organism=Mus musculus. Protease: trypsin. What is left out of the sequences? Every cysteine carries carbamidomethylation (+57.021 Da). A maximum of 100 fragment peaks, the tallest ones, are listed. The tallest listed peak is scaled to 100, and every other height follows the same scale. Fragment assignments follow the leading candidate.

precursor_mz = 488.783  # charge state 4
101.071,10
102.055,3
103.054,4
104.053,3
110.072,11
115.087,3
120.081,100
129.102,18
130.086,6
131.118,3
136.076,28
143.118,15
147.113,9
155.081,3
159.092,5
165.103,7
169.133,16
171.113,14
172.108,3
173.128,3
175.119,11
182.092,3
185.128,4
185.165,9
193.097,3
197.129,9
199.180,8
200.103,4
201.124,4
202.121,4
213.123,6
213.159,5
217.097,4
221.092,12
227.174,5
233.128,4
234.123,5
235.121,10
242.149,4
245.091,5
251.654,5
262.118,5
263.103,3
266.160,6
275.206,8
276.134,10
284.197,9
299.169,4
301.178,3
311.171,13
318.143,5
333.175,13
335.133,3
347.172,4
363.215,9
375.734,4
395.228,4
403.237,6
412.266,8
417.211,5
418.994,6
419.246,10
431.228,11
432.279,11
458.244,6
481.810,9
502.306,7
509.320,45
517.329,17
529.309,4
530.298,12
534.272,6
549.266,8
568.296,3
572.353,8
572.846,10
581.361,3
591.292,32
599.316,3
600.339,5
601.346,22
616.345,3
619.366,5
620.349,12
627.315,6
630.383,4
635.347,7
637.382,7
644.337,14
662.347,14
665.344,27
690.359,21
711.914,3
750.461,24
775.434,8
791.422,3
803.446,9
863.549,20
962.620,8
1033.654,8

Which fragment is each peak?
- 101.071: immonium Q
- 110.072: immonium H
- 120.081: immonium F
- 129.102: y1-H2O
- 130.086: y1-NH3
- 136.076: immonium Y
- 143.118: internal GL-CO
- 147.113: y1
- 169.133: internal PV-CO
- 171.113: internal GL
- 172.108: internal QA-CO
- 185.165: internal VL-CO
- 193.097: a2
- 197.129: internal PV
- 199.180: internal LL-CO
- 200.103: internal QA
- 213.159: internal VL
- 221.092: b2
- 227.174: internal LL
- 234.123: internal NF-CO
- 235.121: internal PH
- 242.149: internal LQ
- 262.118: internal NF
- 266.160: internal HK
- 275.206: y2
- 276.134: internal FQ
- 284.197: internal AVL
- 299.169: internal QAV
- 311.171: internal PVN
- 347.172: internal FQA
- 363.215: internal PHK
- 375.734: y6(2+)
- 412.266: y3
- 431.228: b4
- 432.279: y7(2+)
- 481.810: y8(2+)
- 502.306: a5
- 509.320: y4
- 517.329: y9(2+)
- 530.298: b5
- 572.846: y10-NH3(2+)
- 581.361: y10(2+)
- 616.345: a6
- 620.349: y5-NH3
- 627.315: b6-NH3
- 637.382: y5
- 644.337: b6
- 711.914: y12(2+)
- 750.461: y6
- 791.422: b7
- 863.549: y7
- 962.620: y8
- 1033.654: y9

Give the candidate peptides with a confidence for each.
YGLPVNFQAVLLQPHKK
Confidence: confident

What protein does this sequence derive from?
V-type proton ATPase subunit C 2 (Atp6v1c2, Q99L60), residues 355 to 371.

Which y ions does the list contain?
y1, y2, y3, y4, y5, y6, y7, y8, y9, y10 and y12.